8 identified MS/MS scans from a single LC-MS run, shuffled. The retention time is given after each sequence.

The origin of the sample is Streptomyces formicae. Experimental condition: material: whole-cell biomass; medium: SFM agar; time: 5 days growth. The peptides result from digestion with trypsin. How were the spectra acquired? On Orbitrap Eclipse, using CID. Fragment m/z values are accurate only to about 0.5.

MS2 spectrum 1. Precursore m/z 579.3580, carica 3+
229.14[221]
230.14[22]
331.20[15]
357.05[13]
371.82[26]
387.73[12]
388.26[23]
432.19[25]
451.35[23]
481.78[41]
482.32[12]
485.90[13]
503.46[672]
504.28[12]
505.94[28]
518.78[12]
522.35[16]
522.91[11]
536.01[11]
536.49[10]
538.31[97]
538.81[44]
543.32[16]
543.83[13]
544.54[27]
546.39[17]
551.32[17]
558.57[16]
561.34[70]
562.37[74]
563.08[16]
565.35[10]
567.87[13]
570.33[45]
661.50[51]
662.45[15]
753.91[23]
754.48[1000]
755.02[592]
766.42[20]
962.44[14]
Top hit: (tmtpro)-AAGFDPVIK(tmtpro)PL
How sure: confident, 99%
Assignments:
- y2, 229.14
- y3, 661.50
- b5, 766.42
- b6 2+, 432.19
- b7 2+, 481.78
- b8 2+, 538.31
- b9 2+, 754.48
- y3 isotope, 662.45
Retention time: 88.2 min

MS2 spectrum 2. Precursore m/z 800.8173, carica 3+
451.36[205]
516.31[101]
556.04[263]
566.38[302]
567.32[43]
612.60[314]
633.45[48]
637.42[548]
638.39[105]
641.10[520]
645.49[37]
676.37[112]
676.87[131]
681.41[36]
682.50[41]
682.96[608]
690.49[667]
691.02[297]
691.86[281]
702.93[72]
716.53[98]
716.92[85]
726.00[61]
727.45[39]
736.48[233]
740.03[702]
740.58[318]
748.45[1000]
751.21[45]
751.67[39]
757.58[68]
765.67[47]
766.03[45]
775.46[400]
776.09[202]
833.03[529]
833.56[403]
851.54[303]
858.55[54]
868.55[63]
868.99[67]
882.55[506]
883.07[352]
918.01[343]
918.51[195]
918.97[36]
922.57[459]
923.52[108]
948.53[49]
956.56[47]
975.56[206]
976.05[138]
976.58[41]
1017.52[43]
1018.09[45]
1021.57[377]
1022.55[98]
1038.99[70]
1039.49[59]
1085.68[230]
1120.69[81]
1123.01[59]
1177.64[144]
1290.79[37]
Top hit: (tmtpro)-LILITHDLGVVADVADK(tmtpro)
How sure: confident, 99%
Assignments:
- y1, 451.36
- y2, 566.38
- y3, 637.42
- y4, 736.48
- y5, 851.54
- y6, 922.57
- y7, 1021.57
- y8, 1120.69
- y9, 1177.64
- y10, 1290.79
- b4, 757.58
- b5, 858.55
- b7 2+, 556.04
- b8 2+, 612.60
- b9 2+, 641.10
- b10 2+, 690.49
- b11 2+, 740.03
- b12 2+, 775.46
- b13 2+, 833.03
- b14 2+, 882.55
- b15 2+, 918.01
- b16 2+, 975.56
- b10-H2O 2+, 681.41
- y2 isotope, 567.32
- y3 isotope, 638.39
- y6 isotope, 923.52
- y7 isotope, 1022.55
Retention time: 101.7 min

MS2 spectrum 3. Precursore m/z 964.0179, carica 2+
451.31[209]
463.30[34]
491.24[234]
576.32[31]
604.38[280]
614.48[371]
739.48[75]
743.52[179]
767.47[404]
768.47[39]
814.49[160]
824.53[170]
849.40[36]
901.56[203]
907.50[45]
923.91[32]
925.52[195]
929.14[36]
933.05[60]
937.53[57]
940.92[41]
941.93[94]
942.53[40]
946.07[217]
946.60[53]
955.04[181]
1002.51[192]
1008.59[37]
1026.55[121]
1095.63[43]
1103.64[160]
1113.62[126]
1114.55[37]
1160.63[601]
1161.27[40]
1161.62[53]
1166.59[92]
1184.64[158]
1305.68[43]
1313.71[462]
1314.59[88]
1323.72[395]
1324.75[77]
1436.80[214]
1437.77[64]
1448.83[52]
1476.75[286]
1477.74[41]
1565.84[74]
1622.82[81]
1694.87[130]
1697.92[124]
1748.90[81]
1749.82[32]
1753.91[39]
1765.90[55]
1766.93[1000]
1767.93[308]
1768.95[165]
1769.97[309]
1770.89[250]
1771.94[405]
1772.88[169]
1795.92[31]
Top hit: (tmtpro)-GELYGTTSAEYK(tmtpro)
How sure: confident, 99%
Assignments:
- y1, 451.31
- y2, 614.48
- y3, 743.52
- y4, 814.49
- y5, 901.56
- y6, 1002.51
- y7, 1103.64
- y8, 1160.63
- y9, 1323.72
- y10, 1436.80
- y11, 1565.84
- b2, 491.24
- b3, 604.38
- b4, 767.47
- b5, 824.53
- b6, 925.52
- b7, 1026.55
- b8, 1113.62
- b9, 1184.64
- b10, 1313.71
- b11, 1476.75
- y9-H2O, 1305.68
- b6-H2O, 907.50
- b7-H2O, 1008.59
- b8-H2O, 1095.63
- b9-H2O, 1166.59
- a2, 463.30
- a3, 576.32
- a4, 739.48
- a11, 1448.83
- prec-H2O 2+, 955.04
- b4 isotope, 768.47
- b8 isotope, 1114.55
- b10 isotope, 1314.59
- y9 isotope, 1324.75
- y10 isotope, 1437.77
- b11 isotope, 1477.74
Retention time: 61.8 min

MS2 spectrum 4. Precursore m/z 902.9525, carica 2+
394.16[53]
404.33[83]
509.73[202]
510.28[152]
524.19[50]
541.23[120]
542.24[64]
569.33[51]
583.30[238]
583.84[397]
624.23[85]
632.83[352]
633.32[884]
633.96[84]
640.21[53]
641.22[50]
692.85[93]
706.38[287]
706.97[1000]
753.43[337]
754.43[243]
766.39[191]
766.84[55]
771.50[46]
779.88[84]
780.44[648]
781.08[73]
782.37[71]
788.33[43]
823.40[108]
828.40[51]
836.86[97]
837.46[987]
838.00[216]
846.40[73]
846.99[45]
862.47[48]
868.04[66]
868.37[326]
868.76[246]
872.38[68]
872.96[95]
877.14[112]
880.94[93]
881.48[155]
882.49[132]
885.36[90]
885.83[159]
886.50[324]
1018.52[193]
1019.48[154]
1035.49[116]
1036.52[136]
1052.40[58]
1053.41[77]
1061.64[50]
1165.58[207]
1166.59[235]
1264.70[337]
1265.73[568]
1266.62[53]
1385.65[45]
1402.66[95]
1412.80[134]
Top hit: (tmtpro)-VFSDQHFVFFNN
How sure: confident, 99%
Assignments:
- y3, 394.16
- y4, 541.23
- y5, 640.21
- y8, 1052.40
- b1, 404.33
- b4, 753.43
- b5, 881.48
- b6, 1018.52
- b6 2+, 509.73
- b7, 1165.58
- b7 2+, 583.30
- b8, 1264.70
- b8 2+, 633.32
- b9 2+, 706.38
- b10 2+, 779.88
- y4-NH3, 524.19
- y8-NH3, 1035.49
- b6 isotope, 1019.48
Retention time: 92.5 min

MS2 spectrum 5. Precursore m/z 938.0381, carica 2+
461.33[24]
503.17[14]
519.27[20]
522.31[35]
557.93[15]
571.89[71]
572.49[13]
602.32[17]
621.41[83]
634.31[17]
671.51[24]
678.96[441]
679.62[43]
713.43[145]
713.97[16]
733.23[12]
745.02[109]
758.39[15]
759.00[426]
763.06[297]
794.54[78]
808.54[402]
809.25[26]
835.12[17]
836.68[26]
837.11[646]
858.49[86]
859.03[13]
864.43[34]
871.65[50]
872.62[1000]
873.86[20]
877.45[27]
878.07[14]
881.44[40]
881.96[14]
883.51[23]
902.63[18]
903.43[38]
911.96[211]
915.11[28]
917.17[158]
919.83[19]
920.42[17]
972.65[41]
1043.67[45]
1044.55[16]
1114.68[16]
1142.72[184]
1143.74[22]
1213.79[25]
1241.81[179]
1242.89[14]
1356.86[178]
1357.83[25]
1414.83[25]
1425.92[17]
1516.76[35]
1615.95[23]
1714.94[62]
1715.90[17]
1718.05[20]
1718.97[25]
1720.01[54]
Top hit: (tmtpro)-RPISITAVVDC(cam)VGAL
How sure: confident, 99%
Assignments:
- y5, 519.27
- y6, 634.31
- y9, 903.43
- y14, 1414.83
- b1, 461.33
- b3, 671.51
- b5, 871.65
- b6, 972.65
- b7, 1043.67
- b7 2+, 522.31
- b8, 1142.72
- b8 2+, 571.89
- b9, 1241.81
- b9 2+, 621.41
- b10, 1356.86
- b10 2+, 678.96
- b11, 1516.76
- b11 2+, 759.00
- b12, 1615.95
- b12 2+, 808.54
- b13 2+, 837.11
- b14 2+, 872.62
- a9, 1213.79
- b7 isotope, 1044.55
- b8 isotope, 1143.74
- b9 isotope, 1242.89
- b10 isotope, 1357.83
Retention time: 95.1 min

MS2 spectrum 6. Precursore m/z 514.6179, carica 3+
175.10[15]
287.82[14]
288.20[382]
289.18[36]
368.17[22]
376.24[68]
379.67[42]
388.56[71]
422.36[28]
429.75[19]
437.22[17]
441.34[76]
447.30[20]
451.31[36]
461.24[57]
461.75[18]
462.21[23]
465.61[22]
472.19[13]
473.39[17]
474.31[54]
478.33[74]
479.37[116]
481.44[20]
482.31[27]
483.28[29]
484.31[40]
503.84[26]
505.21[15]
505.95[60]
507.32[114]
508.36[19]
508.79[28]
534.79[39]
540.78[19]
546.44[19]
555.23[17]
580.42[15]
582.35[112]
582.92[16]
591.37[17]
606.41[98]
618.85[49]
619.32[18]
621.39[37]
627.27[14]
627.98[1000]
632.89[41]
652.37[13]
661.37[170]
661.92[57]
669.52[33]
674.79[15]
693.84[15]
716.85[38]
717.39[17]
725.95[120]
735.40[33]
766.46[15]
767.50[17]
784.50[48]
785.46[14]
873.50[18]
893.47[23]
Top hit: (tmtpro)-APPVDHFADLR
How sure: confident, 99%
Assignments:
- y2, 288.20
- y4, 474.31
- y5, 621.39
- y6 2+, 379.67
- y7, 873.50
- b1, 376.24
- b4, 669.52
- b5, 784.50
- b6 2+, 461.24
- b7 2+, 534.79
- b9 2+, 627.98
- b9-H2O 2+, 618.85
- b5 isotope, 785.46
Retention time: 63.2 min

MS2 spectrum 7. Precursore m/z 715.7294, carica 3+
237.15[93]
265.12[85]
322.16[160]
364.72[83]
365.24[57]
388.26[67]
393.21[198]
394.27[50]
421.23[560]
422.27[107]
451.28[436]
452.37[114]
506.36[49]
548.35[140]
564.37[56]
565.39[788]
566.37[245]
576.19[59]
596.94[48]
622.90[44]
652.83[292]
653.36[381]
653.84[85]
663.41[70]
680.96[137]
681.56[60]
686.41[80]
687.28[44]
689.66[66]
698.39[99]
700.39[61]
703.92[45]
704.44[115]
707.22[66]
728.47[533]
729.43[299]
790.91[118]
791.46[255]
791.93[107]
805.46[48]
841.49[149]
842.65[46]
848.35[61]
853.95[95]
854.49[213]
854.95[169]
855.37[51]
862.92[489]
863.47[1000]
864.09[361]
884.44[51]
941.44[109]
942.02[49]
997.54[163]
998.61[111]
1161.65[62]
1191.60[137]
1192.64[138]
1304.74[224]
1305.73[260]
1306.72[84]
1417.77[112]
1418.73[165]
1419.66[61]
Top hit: TYGVPSVTDTLGILYNK(tmtpro)
How sure: confident, 99%
Assignments:
- y1, 451.28
- y2, 565.39
- y3, 728.47
- y3 2+, 364.72
- y4, 841.49
- y6 2+, 506.36
- y13 2+, 863.47
- y15 2+, 941.44
- b2, 265.12
- b3, 322.16
- b4, 421.23
- b7, 704.44
- b8, 805.46
- b12, 1191.60
- b13, 1304.74
- b13 2+, 652.83
- b14, 1417.77
- b15 2+, 790.91
- y2-NH3, 548.35
- b7-H2O, 686.41
- b14-H2O 2+, 700.39
- a2, 237.15
- a4, 393.21
- y13-NH3 2+ or y13-H2O 2+, 854.49
- b4 isotope, 422.27
- y1 isotope, 452.37
- y2 isotope, 566.37
- b7-H2O isotope, 687.28
- y3 isotope, 729.43
- y4 isotope, 842.65
Retention time: 94.0 min

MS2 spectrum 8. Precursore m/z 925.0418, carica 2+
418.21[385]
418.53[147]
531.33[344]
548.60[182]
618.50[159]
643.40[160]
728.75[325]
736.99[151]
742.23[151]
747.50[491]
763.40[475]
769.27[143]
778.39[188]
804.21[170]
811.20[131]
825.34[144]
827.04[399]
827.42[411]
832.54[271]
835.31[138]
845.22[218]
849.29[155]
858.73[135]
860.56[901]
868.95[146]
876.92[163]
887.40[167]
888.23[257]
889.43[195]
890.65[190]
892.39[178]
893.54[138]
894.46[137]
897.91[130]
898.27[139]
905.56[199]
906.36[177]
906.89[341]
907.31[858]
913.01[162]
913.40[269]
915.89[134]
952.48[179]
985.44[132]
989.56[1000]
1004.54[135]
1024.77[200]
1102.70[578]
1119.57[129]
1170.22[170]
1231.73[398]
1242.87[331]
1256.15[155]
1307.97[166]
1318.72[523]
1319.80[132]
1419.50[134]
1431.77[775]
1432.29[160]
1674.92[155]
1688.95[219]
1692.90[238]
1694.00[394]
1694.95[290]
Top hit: (tmtpro)-LLSELPEGVVGYLR
How sure: confident, 99%
Assignments:
- y7, 763.40
- y8, 892.39
- y9, 989.56
- y10, 1102.70
- y11, 1231.73
- y12, 1318.72
- y13, 1431.77
- b1, 418.21
- b2, 531.33
- b3, 618.50
- b4, 747.50
- b5, 860.56
- b9, 1242.87
- b13, 1674.92
- a5, 832.54
- prec-H2O 2+, 915.89
- y12 isotope, 1319.80
Retention time: 101.3 min